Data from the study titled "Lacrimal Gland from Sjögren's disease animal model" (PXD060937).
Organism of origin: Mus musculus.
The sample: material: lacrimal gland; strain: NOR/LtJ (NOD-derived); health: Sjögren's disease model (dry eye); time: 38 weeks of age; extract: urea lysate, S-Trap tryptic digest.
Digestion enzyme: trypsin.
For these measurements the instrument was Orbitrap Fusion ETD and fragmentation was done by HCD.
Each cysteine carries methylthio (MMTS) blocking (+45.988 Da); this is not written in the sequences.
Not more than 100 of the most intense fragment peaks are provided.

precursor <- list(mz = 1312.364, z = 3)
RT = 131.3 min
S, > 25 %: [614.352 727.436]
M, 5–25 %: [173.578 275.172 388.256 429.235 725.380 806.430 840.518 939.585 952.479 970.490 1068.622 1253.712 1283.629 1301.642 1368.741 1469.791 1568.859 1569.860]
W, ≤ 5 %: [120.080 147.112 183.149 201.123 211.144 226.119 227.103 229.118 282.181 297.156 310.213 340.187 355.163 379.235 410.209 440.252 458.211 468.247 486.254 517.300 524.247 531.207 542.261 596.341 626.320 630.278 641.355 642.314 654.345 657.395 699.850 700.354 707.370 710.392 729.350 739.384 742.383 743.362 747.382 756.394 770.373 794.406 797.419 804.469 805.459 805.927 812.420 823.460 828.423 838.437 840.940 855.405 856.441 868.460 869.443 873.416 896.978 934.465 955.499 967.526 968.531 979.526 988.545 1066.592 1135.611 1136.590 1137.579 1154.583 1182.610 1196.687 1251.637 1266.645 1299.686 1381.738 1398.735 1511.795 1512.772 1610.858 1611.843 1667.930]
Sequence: VTVEPQASGTPSFPLVSLFFYVVTDGQEVLLPEIGAK (very high)
PTMs: none; Chemical formula: C184H284N40O55; Matched intensity: 72%; Backbone bonds with an ion: 26 of 36; Measured neutral mass: 3934.070 Da
Labelled peaks:
y6 614.352
y7 727.436
b10 970.490
y3 275.172
y4 388.256
y8 840.518
b13 1301.642
y14 1469.791
y12 1253.712
b7 725.380
b10-H2O 952.479
y9 939.585
y13 1368.741
y15 13C 1569.860
y10 1068.622
b4 429.235
y15 1568.859
b13-H2O 1283.629
int(EP) 227.103
int(PQASGT) 542.261
b8 812.420
int(LPE) 340.187
b3-H2O 282.181
int(PEIGA) 468.247
int(PQ) 226.119
y6-H2O 596.341
b2 201.123
immonium F 120.080
y1 147.112
int(PL) 211.144
int(PQA) 297.156
int(PLV) 310.213
y16 1667.930
b12 1154.583
y5 517.300
b8-H2O 794.406
y11 1196.687
b7-H2O 707.370
b9 869.443
b6 654.345
int(PLVSLF) 657.395
b16 1610.858
int(VE) 229.118
int(EPQ) 355.163
b15 1511.795
int(PL-CO) 183.149
int(FFY) 458.211
int(FYV) 410.209